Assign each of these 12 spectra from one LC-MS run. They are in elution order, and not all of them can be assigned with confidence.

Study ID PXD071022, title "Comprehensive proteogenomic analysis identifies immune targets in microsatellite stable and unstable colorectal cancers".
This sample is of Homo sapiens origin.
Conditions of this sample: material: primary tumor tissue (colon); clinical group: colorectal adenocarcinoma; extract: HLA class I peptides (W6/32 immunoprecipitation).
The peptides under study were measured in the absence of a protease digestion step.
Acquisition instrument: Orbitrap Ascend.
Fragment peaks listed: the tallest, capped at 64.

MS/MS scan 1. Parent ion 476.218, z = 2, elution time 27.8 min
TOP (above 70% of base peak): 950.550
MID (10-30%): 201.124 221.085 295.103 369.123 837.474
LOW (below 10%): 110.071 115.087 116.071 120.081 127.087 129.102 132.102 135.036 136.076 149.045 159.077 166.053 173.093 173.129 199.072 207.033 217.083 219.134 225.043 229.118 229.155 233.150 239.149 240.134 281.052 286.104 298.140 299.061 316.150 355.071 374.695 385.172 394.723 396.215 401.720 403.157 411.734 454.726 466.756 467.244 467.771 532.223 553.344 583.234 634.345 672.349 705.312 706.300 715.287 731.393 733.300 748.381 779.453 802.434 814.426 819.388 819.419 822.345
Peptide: VESSESNSL
Chance of being right: 90%
PTMs: none
Elemental formula: C37H62N10O19
From protein: AT-rich interactive domain-containing protein 4A (ARID4A, P29374)
Protein positions: 980-988
Explained peaks:
132.102 y1
219.134 y2
229.118 b2
316.150 b3
532.223 b5
733.300 b7
705.312 y7-H2O
298.140 b3-H2O
385.172 b4-H2O
715.287 b7-H2O
201.124 a2

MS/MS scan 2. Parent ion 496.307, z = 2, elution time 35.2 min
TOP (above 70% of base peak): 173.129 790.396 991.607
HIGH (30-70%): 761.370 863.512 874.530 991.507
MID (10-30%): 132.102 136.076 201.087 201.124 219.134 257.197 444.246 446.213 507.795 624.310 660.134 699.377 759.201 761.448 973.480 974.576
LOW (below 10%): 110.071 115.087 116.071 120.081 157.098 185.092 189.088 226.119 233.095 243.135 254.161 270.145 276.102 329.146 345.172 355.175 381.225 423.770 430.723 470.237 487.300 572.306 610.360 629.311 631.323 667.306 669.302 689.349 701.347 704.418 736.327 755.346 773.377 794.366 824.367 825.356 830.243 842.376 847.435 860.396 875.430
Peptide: KPRPPQGLV
Chance of being right: 75%
Explained peaks:
610.360 y6
863.512 y8
704.418 b6
761.448 b7
381.225 b7++
874.530 b8
487.300 parent-H2O++
991.607 parent

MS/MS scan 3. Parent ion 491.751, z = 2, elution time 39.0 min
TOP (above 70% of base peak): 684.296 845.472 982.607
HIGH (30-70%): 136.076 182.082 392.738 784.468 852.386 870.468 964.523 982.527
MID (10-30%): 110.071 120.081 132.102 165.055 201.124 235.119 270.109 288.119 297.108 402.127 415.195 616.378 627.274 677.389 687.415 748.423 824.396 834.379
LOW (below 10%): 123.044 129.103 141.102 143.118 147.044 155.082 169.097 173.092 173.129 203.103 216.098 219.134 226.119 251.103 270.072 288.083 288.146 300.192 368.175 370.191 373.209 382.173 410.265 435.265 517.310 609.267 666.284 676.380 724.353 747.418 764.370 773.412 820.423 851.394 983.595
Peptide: unassigned

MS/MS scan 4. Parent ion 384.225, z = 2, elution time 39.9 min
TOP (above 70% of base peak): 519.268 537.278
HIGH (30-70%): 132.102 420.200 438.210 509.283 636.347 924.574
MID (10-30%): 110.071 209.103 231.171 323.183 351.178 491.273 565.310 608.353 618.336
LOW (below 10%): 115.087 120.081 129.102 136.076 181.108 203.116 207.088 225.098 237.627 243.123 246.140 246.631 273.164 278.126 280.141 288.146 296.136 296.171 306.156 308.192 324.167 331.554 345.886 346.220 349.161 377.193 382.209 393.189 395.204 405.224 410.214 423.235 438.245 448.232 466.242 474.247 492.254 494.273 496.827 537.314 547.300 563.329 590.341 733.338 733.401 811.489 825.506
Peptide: no reliable match

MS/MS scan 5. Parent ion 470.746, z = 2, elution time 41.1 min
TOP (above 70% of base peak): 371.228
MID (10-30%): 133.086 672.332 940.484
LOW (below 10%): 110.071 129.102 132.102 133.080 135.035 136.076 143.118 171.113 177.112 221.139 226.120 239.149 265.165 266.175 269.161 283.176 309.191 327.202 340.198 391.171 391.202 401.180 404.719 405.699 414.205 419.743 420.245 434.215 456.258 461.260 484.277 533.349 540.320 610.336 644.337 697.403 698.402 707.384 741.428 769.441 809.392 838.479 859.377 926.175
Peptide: REDLSAHL
Chance of being right: 60%
Explained peaks:
132.102 y1
269.161 y2
340.198 y3
540.320 y5
401.180 b3
672.332 b6
809.392 b7
644.337 a6
940.484 parent
110.071 Imm-H

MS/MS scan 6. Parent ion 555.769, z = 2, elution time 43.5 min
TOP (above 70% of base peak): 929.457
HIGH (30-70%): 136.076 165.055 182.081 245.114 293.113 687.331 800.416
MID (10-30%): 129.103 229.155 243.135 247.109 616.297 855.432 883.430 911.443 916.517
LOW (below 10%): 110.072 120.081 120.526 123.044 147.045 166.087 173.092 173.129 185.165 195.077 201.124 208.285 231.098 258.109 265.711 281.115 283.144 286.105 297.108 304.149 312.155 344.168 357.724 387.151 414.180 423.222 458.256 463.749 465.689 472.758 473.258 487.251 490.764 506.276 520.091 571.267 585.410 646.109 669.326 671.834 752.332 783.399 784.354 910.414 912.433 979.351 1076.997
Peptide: KTEQEALEY
Chance of being right: 98%
PTMs: none
Elemental formula: C48H75N11O19
From protein: Phosphatidylinositol 4,5-bisphosphate 3-kinase catalytic subunit alpha isoform (PIK3CA, P42336)
Protein positions: 1030-1038
Explained peaks:
182.081 y1
487.251 b4
616.297 b5
687.331 b6
344.168 b6++
800.416 b7
929.457 b8
293.113 y2-H2O
669.326 b6-H2O
911.443 b8-H2O
912.433 b8-NH3
231.098 internal-TE
243.135 internal-LE
258.109 internal-EQ
387.151 internal-EQE
136.076 Imm-Y

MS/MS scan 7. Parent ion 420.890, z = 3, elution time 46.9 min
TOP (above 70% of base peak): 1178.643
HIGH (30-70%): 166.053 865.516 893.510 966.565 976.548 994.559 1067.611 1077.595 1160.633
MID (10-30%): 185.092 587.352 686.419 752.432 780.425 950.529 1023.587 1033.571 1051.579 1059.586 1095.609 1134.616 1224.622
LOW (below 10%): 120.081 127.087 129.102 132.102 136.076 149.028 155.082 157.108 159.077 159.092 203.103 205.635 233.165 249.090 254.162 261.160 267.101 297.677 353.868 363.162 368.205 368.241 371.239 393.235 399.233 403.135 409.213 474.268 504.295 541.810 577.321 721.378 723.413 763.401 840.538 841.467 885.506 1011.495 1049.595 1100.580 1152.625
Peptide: RPRPSWITTM[+15.9949]
Chance of being right: 99%
PTMs: oxidation on M10
Elemental formula: C55H89N17O15S
From protein: Lysosomal Pro-X carboxypeptidase (PRCP, P42785)
Protein positions: 401-410
Explained peaks:
166.053 y1
267.101 y2
254.162 b2
205.635 b3++
297.677 b5++
780.425 b6
893.510 b7
994.559 b8
1095.609 b9
203.103 y2-CH4SO
249.090 y2-H2O
393.235 b3-NH3
577.321 b5-NH3
763.401 b6-NH3
976.548 b8-H2O
1077.595 b9-H2O
752.432 a6
865.516 a7
966.565 a8
1067.611 a9
159.092 Imm-W

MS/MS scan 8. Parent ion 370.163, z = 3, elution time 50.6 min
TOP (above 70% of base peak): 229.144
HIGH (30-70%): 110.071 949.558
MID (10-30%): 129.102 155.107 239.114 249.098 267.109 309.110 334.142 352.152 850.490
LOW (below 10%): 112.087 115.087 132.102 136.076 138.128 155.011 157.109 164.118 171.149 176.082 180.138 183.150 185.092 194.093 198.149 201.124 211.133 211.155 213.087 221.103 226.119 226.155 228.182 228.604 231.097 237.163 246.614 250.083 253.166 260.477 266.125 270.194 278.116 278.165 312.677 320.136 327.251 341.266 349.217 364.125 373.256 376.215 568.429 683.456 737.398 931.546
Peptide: unknown

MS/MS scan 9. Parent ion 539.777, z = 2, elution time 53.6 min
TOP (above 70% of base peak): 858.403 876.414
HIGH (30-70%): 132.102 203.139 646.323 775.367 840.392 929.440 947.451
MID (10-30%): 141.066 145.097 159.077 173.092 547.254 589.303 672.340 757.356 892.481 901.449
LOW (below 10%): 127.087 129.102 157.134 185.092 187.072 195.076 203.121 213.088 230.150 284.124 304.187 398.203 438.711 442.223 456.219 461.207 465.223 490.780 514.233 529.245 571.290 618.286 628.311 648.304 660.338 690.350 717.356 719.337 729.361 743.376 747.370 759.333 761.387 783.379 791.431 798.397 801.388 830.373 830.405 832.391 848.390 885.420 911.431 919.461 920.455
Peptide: GETKMVETAL
Chance of being right: 99%
PTMs: none
Elemental formula: C45H79N11O17S
From protein: Immunoglobulin J chain (JCHAIN, P01591)
Protein positions: 142-151
Explained peaks:
132.102 y1
203.139 y2
304.187 y3
791.431 y7
892.481 y8
187.072 b2
547.254 b5
646.323 b6
775.367 b7
876.414 b8
438.711 b8++
947.451 b9
398.203 b4-H2O
529.245 b5-H2O
628.311 b6-H2O
757.356 b7-H2O
858.403 b8-H2O
929.440 b9-H2O
465.223 b9-H2O++
159.077 a2
747.370 a7
919.461 a9
145.097 internal-TA-CO
173.092 internal-TA
230.150 internal-TK
461.207 internal-MVET

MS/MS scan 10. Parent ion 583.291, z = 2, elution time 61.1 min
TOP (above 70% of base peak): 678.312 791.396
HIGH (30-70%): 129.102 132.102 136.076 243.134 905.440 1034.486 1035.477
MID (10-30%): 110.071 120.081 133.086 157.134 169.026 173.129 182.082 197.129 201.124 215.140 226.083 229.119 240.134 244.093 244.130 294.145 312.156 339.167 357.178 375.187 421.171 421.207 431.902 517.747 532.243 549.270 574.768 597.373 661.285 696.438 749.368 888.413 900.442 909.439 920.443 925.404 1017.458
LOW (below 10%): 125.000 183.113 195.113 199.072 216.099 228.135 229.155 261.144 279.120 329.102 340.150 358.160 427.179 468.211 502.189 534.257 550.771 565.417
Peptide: KEYQELNEL
Chance of being right: 95%
PTMs: none
Elemental formula: C51H80N12O19
From protein: Protein mono-ADP-ribosyltransferase PARP14 (PARP14, Q460N5)
Protein positions: 1470-1478
Explained peaks:
132.102 y1
261.144 y2
375.187 y3
421.207 b3
549.270 b4
678.312 b5
791.396 b6
905.440 b7
1034.486 b8
517.747 b8++
243.134 y2-H2O
357.178 y3-H2O
358.160 y3-NH3
240.134 b2-H2O
532.243 b4-NH3
661.285 b5-NH3
888.413 b7-NH3
1017.458 b8-NH3
574.768 parent-NH3++
216.099 internal-NE-CO
226.083 internal-NE-H2O
228.135 internal-LN
244.093 internal-NE
421.171 internal-EYQ
534.257 internal-YQEL
136.076 Imm-Y

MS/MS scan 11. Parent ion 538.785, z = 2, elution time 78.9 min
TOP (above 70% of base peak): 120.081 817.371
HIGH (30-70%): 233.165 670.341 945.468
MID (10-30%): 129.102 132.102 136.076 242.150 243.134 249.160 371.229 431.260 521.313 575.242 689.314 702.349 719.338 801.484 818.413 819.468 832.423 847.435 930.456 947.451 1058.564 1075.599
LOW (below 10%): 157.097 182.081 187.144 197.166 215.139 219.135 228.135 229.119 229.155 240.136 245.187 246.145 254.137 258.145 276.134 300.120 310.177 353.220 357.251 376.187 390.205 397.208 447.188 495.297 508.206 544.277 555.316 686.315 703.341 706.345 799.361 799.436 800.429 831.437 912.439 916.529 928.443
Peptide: KELPSDFQL
Chance of being right: 90%
PTMs: none
Elemental formula: C49H77N11O16
From protein: Dual E2 ubiquitin-conjugating enzyme/E3 ubiquitin-protein ligase BIRC6 (BIRC6, Q9NR09)
Protein positions: 4849-4857
Explained peaks:
132.102 y1
706.345 y6
258.145 b2
371.229 b3
555.316 b5
670.341 b6
945.468 b8
242.150 y2-H2O
243.134 y2-NH3
390.205 y3-NH3
689.314 y6-NH3
930.456 y8-H2O
240.136 b2-H2O
353.220 b3-H2O
928.443 b8-NH3
300.120 internal-PSD
447.188 internal-PSDF
575.242 internal-PSDFQ
120.081 Imm-F

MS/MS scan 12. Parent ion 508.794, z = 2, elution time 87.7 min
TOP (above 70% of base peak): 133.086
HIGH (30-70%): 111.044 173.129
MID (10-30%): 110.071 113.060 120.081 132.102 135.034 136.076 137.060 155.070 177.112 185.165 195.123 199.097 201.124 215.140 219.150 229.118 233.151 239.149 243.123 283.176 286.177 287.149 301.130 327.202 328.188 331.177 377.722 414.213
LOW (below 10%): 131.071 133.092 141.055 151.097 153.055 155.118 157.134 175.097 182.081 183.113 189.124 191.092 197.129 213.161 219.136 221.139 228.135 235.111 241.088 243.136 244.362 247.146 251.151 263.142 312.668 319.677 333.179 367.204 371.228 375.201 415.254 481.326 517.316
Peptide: unknown